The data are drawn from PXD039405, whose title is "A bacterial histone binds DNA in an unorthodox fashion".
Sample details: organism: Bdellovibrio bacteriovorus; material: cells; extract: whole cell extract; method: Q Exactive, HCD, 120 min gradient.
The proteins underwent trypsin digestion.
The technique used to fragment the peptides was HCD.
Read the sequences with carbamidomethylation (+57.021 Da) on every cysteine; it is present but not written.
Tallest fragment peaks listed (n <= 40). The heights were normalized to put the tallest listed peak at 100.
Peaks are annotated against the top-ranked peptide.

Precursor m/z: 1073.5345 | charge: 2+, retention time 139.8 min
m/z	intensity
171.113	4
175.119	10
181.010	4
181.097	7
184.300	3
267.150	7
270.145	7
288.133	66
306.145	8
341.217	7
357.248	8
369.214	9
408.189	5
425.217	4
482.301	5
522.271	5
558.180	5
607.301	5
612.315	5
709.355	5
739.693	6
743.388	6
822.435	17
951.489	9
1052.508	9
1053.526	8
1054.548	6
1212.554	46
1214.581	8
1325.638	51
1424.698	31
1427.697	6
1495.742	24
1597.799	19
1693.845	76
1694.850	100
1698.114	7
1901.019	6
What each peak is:
171.113 → internal-AV
175.119 → y1
270.145 → internal-PTA
288.133 → b3-18
306.145 → b3
369.214 → internal-PTAV
709.355 → y5
822.435 → y6
1212.554 → y9
1325.638 → y10
1424.698 → y11
1495.742 → y12
1693.845 → y14
1694.850 → y14 13C
Putative peptide: GTFFPTAVLCTELEEYIR (confident, 99%)
Mass error: +4.3 ppm
Matched intensity: 74%
Backbone bonds with an ion: 9 of 17
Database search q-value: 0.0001
Protein match: Dehydrogenase (B9G79_03565, A0A1Z3N5F7)
Species: Bdellovibrio bacteriovorus